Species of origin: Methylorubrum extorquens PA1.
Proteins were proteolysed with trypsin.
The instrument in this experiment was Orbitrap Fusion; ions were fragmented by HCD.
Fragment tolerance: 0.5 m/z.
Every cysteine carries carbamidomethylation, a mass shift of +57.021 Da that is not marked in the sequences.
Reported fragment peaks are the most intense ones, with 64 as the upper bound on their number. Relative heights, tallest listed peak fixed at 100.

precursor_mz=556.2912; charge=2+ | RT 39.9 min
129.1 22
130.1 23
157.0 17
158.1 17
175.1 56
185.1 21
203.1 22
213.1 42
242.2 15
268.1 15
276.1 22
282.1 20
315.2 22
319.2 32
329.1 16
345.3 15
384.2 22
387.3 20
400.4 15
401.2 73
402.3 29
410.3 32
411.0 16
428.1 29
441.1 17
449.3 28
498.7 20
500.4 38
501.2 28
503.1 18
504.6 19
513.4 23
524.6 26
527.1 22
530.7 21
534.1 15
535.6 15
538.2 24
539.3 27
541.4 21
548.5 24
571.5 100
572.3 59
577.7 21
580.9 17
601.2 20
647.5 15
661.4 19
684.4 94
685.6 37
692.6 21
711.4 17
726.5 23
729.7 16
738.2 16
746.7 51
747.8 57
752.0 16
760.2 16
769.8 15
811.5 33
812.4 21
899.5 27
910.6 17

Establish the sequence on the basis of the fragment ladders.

The precursor's neutral mass is 1110.568 Da, given m/z 556.2912 and charge 2+.

y series, reading in from the C-terminus, initial value water plus a proton (19.018):
y1 175.1: +156.1 = R
y3 401.2: +226.1 = a gap that fits E + P, or L/I + L/I (order open)
y4 500.4: +99.2 = V
y5 571.5: +71.1 = A
y6 684.4: +112.9 = L/I
y7 812.4: +128.0 = K/Q
y8 899.5: +87.1 = S
Delta (MH+ - last y): 212.1 = a gap that fits D + P, or L/I + V (order open)

The b series is read from the N-terminus and starts from a proton (1.007):
b2 213.1: +212.1 = a gap that fits D + P, or L/I + V (order open)
b4 428.1: +215.0 = a gap that fits K/Q + S, or N + T (order open)
b5 541.4: +113.3 = L/I
b7 711.4: +170.0 = a gap that fits A + V, or G + L/I (order open)
Last b -> MH+ - H2O (whole peptide): 382.2 = a stretch that the mass alone does not identify

From these steps alone: (212.1 Da)S(K/Q)LAV(226.1 Da)R. Read L as L or I.

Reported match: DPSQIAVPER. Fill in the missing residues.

The gap of 212.1 is DP, calculated 212.080.
The gap of 226.1 is PE, calculated 226.095.
Peptide mass: 1110.567 Da (calculated).

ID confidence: firm
Interpreted peaks:
| m/z | ion |
|---|---|
| 571.5 | y5 |
| 684.4 | y6 |
| 401.2 | y3 |
| 175.1 | y1 |
| 213.1 | b2 |
| 500.4 | y4 |
| 685.6 | y6 isotope |
| 410.3 | b4-H2O |
| 428.1 | b4 |
| 899.5 | y8 |
| 384.2 | y3-NH3 |
| 185.1 | a2 |
| 812.4 | y7 |
| 541.4 | b5 |
| 282.1 | b3-H2O |
| 158.1 | y1-NH3 |
| 711.4 | b7 |